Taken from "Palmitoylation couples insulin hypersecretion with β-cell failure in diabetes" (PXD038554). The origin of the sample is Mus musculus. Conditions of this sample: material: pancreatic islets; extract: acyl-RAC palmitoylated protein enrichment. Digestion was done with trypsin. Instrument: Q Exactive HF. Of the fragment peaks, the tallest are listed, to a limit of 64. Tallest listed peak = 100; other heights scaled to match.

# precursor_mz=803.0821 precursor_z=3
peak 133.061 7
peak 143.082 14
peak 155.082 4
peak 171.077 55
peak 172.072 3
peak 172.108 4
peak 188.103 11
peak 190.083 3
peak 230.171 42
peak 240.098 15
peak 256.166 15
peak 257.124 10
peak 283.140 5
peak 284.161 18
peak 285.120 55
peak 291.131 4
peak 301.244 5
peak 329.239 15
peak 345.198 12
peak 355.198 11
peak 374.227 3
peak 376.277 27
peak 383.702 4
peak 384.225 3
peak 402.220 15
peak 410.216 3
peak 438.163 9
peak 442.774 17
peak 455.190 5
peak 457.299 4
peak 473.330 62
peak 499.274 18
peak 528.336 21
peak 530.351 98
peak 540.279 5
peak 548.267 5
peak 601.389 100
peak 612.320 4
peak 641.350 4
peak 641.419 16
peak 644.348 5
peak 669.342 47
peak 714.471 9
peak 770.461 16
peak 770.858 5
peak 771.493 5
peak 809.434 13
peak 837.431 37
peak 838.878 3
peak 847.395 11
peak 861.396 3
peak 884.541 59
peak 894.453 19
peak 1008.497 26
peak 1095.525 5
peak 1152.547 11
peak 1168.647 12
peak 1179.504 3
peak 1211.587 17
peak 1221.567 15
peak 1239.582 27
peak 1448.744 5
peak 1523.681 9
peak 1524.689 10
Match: (tmt)-DGPP(ox)GPAGNSGSP(ox)GNP(ox)GIAGPK(tmt)
Match probability: 75%
Close rivals: none of these, 25%
Observed mass: 2406.224 Da
What each peak is:
mz,ion
143.082,int(P(ox)G-CO)
155.082,int(GP)
171.077,int(P(ox)G)
172.072,int(GN)
230.171,tag ion
283.140,int(GPAG)
284.161,int(P(ox)GI)
285.120,int(P(ox)GN)
345.198,b1
355.198,int(P(ox)GIA)
374.227,a2
376.277,y1
402.220,b2
442.774,y7²⁺
455.190,int(P(ox)GNP(ox)G)
473.330,y2
499.274,b3
530.351,y3
601.389,y4
612.320,b4
641.350,a5
669.342,b5
714.471,y5
771.493,y6
809.434,a7
837.431,b7
884.541,y7
894.453,b8
1008.497,b9
1095.525,b10
1152.547,b11
1168.647,y10
1211.587,a12
1221.567,b12-H2O
1239.582,b12
1523.681,b15
1524.689,b15 M+1